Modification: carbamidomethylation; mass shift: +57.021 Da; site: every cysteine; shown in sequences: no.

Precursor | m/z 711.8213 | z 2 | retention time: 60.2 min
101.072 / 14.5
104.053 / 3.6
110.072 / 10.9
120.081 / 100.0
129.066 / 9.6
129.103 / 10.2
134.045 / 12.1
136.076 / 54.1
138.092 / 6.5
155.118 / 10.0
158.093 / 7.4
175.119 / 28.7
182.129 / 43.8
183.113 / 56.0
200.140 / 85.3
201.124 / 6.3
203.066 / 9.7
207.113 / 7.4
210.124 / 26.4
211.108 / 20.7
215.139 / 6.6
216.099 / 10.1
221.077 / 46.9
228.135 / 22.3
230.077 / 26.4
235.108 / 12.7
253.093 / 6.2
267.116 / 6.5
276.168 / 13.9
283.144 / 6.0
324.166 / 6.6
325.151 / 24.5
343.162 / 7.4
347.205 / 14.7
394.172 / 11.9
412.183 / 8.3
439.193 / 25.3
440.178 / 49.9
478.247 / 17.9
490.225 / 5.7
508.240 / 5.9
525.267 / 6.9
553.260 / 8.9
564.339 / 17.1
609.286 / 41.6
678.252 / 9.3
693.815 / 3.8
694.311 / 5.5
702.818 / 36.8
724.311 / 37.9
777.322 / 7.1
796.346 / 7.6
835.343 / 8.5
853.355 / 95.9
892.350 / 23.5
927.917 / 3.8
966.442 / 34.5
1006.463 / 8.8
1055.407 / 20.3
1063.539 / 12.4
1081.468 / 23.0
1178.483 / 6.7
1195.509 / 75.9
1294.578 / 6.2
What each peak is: 175.12 y1 +R; 276.17 y2 +T; 347.21 y3 +A; 478.25 y4 +M; 609.29 y5 +M; 724.31 y6 +D; 853.36 y7 +E; 966.44 y8 +I; 1081.47 y9 +D; 1195.51 y10 +N; 1294.58 y11 +V; 228.14 b2 +QV; 158.09 y1-NH3; 835.34 y7-H2O; 1178.48 y10-NH3; 210.12 b2-H2O; 211.11 b2-NH3; 324.17 b3-H2O; 325.15 b3-NH3; 439.19 b4-H2O; 440.18 b4-NH3; 553.26 b5-NH3; 796.35 b7-H2O; 101.07 a1; 200.14 a2; 702.82 precursor-H2O 2+; 230.08 int. ND; 343.16 int. NDI; 104.05 imm M
Candidate: QVNDIEDMMATR, probability 99%
Molecular formula: C56H95N17O22S2
Monoisotopic mass: 1421.6279 Da
Error: +0.1 ppm
Share of listed intensity explained: 57%
Bonds covered: 11 of 11
Source protein: Monosaccharide ABC transporter substrate-binding protein, CUT2 family (Pden_4771, A1BBD8)
Position in protein: 78-89
Taxon: Paracoccus denitrificans
Measured neutral mass: 1421.628 Da
Order not shown by the fragments: none

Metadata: Derived from Paracoccus denitrificans PD1222. The sample: strain: PD1222; material: cells; time: mid-exponential phase; extract: SDS lysate, tryptic peptides (SP3). Digested with trypsin. Acquired on Q Exactive.